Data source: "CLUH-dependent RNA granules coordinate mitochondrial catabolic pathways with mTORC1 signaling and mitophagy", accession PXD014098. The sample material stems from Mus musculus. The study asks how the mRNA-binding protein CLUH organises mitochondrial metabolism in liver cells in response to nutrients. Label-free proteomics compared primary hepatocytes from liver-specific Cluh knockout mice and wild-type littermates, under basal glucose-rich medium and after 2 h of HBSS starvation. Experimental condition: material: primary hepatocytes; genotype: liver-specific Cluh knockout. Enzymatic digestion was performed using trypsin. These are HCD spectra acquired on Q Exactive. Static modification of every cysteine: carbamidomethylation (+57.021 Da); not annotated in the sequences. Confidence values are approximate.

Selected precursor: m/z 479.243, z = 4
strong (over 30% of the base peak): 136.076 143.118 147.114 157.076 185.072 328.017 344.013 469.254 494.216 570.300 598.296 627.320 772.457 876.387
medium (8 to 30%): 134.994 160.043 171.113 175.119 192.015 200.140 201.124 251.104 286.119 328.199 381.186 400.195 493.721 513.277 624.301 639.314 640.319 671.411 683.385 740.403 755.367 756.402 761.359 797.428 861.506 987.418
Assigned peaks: imm Y = 136.076, a2 = 143.118, y1 = 147.114, b2 = 171.113, y6^2 = 381.186, int(NRE) = 400.195, y4 = 469.254, y8-H2O^2 = 493.721, y8-NH3^2 = 494.216, int(NREI) = 513.277, b5 = 570.300, y5 = 598.296, b6 = 683.385, y6 = 761.359, b7 = 797.428, y7 = 876.387, y8-NH3 = 987.418
Shortlist: {"AVNREINLQDYEGHQK": 0.99}
Modifications: none | Calculated monoisotopic mass: 1912.9391 Da | Bond coverage: 9 of 15 | Residues the ladder does not order: A1-V2, N3-E5, L8-Q9, G13-Q15